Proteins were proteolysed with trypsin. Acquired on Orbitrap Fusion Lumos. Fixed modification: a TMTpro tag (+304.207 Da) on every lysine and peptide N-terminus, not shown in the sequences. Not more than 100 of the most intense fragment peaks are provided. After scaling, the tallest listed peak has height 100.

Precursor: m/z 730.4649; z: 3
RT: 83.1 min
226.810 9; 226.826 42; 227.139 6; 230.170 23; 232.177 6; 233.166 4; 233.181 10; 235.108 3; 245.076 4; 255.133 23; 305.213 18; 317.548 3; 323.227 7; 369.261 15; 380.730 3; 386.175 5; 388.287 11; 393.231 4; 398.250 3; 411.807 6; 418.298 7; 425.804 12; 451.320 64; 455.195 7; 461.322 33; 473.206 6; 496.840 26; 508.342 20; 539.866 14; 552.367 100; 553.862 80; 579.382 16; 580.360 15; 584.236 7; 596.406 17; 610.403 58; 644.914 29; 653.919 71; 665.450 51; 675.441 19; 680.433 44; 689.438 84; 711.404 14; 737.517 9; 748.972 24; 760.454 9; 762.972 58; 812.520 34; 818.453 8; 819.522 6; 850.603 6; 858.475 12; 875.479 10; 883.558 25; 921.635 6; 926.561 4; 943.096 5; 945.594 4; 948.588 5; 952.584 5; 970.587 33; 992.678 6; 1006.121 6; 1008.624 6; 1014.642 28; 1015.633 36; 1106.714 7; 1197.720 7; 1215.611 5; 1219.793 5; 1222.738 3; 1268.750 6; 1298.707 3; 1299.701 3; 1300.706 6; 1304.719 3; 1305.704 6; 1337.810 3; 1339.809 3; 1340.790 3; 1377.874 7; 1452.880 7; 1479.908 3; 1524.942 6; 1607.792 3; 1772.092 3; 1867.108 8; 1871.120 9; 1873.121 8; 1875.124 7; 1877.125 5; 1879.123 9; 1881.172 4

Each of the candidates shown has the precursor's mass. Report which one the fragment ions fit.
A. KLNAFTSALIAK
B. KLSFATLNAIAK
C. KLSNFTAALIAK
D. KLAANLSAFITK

Option D, KLAANLSAFITK. Matches (b and y ions) = 7 for A, 7 for B, 7 for C and 27 for D.

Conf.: near certain
What each peak is:
305.213,intact tag
369.261,b1++
398.250,y4-NH3++
425.804,b2++
451.320,y1
461.322,b3++
496.840,b4++
552.367,y2
553.862,b5++
610.403,b6++
644.914,b7-H2O++
653.919,b7++
665.450,y3
680.433,b8-H2O++
689.438,b8++
737.517,b1
762.972,b9++
812.520,y4
819.522,b10++
850.603,b2
883.558,y5
921.635,b3
952.584,y6-H2O
970.587,y6
992.678,b4
1106.714,b5
1197.720,y8
1219.793,b6
1268.750,y9
1377.874,b8
1452.880,y11
1524.942,b9